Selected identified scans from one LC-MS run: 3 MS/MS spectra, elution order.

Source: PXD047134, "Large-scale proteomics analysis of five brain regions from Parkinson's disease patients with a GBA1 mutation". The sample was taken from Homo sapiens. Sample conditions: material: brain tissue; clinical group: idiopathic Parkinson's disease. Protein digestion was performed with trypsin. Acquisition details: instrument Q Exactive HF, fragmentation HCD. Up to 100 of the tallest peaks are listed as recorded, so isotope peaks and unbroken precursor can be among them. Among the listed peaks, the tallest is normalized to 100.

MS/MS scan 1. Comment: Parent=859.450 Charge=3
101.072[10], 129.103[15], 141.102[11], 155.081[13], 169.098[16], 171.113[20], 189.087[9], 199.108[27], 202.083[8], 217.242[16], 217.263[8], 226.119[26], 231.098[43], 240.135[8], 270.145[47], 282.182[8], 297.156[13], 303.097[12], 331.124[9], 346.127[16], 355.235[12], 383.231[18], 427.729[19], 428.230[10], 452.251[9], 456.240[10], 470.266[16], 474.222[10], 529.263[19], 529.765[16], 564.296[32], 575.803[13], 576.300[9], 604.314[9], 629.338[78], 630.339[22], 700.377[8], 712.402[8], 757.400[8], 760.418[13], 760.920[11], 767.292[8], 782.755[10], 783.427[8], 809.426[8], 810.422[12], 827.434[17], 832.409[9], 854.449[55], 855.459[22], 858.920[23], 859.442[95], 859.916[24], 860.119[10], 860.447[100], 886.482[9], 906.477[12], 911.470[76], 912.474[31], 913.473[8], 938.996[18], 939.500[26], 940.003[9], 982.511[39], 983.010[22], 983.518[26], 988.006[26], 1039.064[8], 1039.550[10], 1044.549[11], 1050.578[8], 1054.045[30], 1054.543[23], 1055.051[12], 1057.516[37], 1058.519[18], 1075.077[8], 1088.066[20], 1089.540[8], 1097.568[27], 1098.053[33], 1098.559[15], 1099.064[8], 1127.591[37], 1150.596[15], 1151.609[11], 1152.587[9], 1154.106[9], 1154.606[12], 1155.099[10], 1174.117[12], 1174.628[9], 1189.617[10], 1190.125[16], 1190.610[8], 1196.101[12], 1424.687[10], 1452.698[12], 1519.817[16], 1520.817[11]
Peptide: TPALSPQRPLTTQQPQSGTLKDPD
P(correct): 0.90
Calculated mass: 2575.3242 Da
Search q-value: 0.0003
Peptide ends: one end was not made by the enzyme
Residues the ladder does not order: T1-P2, P6-Q14, P15-Q16, S17-L20, P23-D24
Annotation:
- 270.145: b3
- 231.098: y2
- 1057.516: y10
- 1054.045: y19²⁺
- 1097.568: y20²⁺
- 199.108: b2
- 1054.543: y19²⁺ M+1
- 171.113: a2
- 529.263: y10²⁺
- 1058.519: y10 M+1
- 383.231: b4
- 529.765: y10²⁺ M+1
- 470.266: b5
- 1190.125: y22²⁺ M+1
- 346.127: y3
- 1519.817: b14
- 760.418: b14²⁺
- 1154.606: y21²⁺ M+1
- 1055.051: y19²⁺ M+2
- 355.235: a4
- 1520.817: b14 M+1
- 760.920: b14²⁺ M+1
- 474.222: y4
- 1189.617: y22²⁺
- 101.072: immonium Q
- 1155.099: y21²⁺ M+2
- 1154.106: y21²⁺
- 832.409: y8
- 452.251: b5-H2O
- 282.182: int. PAL

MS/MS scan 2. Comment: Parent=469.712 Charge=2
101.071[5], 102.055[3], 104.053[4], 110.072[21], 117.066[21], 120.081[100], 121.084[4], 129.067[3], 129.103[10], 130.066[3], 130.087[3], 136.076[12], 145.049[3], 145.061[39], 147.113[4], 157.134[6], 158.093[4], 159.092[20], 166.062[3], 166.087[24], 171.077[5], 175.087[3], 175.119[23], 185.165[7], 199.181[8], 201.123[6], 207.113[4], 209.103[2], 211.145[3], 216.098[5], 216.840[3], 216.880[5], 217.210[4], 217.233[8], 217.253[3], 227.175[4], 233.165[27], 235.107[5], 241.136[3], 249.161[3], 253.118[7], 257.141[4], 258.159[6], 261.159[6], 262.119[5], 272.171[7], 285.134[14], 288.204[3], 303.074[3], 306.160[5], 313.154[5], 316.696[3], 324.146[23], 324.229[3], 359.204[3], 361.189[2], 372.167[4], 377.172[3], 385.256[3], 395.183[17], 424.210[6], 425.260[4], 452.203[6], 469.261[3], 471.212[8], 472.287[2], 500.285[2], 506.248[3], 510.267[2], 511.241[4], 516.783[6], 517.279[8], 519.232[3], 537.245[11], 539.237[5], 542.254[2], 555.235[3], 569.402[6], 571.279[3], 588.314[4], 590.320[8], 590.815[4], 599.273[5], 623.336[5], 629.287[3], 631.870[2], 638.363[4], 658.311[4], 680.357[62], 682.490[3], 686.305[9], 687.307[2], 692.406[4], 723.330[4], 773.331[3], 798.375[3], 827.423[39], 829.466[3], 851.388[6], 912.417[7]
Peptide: SGAWHFSF
P(correct): 0.99
Calculated mass: 937.4083 Da
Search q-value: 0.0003
Peptide ends: one end was not made by the enzyme
Residues the ladder does not order: none
Annotation:
- 120.081: immonium F
- 145.061: b2
- 166.087: y1
- 117.066: a2
- 110.072: immonium H
- 159.092: immonium W
- 395.183: int. AWH
- 537.245: y4
- 686.305: b6
- 471.212: int. WHF
- 253.118: y2
- 851.388: y7
- 452.203: int. GAWH
- 539.237: b5
- 216.098: b3
- 235.107: y2-H2O
- 121.084: immonium F M+1
- 723.330: y5
- 658.311: a6
- 372.167: int. HFS
- 511.241: a5
- 519.232: y4-H2O
- 773.331: b7
- 542.254: int. AWHF
- 687.307: b6 M+1

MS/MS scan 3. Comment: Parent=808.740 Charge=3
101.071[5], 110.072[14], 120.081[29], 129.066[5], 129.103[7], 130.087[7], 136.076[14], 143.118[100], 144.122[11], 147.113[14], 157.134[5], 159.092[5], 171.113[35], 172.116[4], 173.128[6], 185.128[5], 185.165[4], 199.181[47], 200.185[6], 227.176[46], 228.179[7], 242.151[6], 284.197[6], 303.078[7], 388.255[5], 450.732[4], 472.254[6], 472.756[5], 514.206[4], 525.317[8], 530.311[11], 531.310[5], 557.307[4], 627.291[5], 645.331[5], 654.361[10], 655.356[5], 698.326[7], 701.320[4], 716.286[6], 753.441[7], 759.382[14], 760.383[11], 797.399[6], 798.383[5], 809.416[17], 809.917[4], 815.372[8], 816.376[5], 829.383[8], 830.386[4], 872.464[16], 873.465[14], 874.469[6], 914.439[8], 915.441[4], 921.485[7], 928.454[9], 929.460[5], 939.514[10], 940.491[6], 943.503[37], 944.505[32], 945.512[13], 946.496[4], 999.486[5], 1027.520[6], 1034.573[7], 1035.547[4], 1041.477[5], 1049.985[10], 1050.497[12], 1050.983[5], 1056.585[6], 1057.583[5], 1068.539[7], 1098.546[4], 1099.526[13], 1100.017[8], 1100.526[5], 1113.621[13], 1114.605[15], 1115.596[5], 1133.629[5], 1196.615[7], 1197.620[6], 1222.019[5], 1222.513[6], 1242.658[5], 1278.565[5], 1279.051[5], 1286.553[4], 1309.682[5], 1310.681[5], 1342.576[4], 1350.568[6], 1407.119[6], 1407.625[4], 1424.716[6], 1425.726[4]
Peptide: ILVSCNNQQDLQEWVEHLQK
P(correct): 0.99
Calculated mass: 2423.1903 Da
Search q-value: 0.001
Residues the ladder does not order: S4-Q9, L18-Q19
Annotation:
- 199.181: a2
- 227.176: b2
- 110.072: immonium H
- 147.113: y1
- 1099.526: y18²⁺
- 1049.985: y17²⁺
- 654.361: y5
- 939.514: y7
- 525.317: y4
- 1068.539: y8
- 921.485: y7-H2O
- 130.087: y1-NH3
- 129.103: y1-H2O
- 228.179: b2 M+1
- 753.441: y6
- 1196.615: y9
- 200.185: a2 M+1
- 1197.620: y9 M+1
- 1424.716: y11
- 1309.682: y10
- 159.092: immonium W
- 101.071: immonium Q
- 1310.681: y10 M+1
- 655.356: y10²⁺
- 388.255: y3
- 1041.477: y17-NH3²⁺
- 1425.726: y11 M+1